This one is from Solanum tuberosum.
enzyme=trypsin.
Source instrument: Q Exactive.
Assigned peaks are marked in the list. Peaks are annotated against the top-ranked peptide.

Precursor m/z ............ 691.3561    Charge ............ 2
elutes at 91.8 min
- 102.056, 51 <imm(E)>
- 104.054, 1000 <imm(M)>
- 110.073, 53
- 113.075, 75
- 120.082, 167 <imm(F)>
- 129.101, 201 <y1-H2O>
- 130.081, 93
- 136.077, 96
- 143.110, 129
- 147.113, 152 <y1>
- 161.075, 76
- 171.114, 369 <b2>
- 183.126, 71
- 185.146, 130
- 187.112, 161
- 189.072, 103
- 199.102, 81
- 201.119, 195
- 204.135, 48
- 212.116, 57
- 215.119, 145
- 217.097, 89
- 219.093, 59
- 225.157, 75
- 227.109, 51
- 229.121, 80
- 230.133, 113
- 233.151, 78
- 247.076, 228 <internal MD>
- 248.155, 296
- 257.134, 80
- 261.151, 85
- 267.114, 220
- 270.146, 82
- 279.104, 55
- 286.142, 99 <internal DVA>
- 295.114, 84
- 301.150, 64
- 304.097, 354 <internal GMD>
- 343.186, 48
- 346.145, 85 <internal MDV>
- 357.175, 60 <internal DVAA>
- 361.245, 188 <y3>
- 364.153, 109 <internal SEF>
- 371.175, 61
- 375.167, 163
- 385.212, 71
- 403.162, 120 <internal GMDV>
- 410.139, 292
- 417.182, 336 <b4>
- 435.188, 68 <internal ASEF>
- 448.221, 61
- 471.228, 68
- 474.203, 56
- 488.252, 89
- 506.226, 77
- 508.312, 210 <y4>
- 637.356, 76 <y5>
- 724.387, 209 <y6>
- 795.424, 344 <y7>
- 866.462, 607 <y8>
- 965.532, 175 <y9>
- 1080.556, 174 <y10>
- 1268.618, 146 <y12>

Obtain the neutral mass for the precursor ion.
Neutral mass: 1380.698 Da; formula: (m/z − 1.00728) × 2.

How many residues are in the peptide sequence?
A total of 13 residues.

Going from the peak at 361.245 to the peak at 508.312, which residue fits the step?
The observed gap, 147.067, agrees with the residue mass of phenylalanine (F), 147.068.

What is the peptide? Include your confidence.
IGMDVAASEFLTK
Assignment confidence: almost certain, 99%

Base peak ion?
At m/z 104.054 the ion is imm(M), which denotes the immonium ion of methionine.

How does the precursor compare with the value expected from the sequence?
Theoretical m/z = 691.3552, thus error = +1.3 ppm.

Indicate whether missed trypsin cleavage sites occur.
It has none.